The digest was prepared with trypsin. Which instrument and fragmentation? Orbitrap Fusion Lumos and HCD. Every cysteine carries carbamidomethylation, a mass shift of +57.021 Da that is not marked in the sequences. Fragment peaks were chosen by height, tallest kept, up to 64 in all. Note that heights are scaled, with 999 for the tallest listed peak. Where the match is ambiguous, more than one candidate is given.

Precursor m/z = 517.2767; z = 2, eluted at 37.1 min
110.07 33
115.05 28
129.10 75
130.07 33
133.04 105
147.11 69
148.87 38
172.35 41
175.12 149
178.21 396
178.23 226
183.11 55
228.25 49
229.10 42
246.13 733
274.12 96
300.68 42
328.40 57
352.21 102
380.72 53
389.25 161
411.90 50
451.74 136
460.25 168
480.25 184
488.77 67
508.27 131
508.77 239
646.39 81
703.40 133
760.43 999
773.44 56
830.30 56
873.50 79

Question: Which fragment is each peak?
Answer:
133.04,a1
175.12,y1
246.13,a2
274.12,b2
380.72,y5(2+)
389.25,y3
508.27,parent-H2O(2+)
760.43,y5

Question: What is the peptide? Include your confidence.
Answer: CIK(gg)ETLR
Estimated probability: 0.85

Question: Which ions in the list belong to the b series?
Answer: b2.

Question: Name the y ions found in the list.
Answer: y1, y3 and y5.

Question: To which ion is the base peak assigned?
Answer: The signal at m/z 760.43 is annotated y5: the last 5 residues (KETLR), charge 1+.